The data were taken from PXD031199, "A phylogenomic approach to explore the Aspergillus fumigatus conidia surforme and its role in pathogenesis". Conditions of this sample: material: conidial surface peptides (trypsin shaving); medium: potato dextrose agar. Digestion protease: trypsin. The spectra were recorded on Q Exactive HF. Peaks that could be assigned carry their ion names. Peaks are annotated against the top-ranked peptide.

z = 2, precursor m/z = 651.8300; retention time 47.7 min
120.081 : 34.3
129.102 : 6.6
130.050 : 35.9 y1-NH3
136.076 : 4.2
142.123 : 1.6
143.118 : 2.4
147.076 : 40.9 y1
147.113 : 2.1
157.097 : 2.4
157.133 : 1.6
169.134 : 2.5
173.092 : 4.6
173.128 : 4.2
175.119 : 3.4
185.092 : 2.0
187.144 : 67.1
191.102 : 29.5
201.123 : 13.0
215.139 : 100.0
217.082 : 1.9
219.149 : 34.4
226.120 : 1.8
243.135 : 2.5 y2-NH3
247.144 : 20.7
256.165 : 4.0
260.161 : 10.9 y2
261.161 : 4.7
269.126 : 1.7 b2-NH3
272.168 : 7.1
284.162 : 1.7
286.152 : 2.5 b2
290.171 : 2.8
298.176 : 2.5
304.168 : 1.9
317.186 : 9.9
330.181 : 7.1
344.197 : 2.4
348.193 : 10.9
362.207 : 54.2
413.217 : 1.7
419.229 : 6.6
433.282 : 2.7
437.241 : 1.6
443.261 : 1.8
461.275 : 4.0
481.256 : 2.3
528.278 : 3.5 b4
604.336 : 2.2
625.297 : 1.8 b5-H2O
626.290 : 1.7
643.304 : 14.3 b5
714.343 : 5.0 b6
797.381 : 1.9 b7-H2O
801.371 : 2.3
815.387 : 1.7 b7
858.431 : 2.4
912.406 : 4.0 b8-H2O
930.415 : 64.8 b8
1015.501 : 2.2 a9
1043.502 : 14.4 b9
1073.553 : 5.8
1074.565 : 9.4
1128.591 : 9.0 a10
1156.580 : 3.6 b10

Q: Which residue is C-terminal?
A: Glutamine (Q).

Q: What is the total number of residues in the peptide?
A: 11 residues long.

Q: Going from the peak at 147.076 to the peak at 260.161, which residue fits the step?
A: For a gap of 113.085, the match is leucine or isoleucine (L/I), with residue mass 113.084.

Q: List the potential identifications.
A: ERIEDATDLLQ [firm, 98%]

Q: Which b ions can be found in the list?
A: b2, b4, b5, b6, b7, b8, b9 and b10.

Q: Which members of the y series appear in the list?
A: y1 and y2.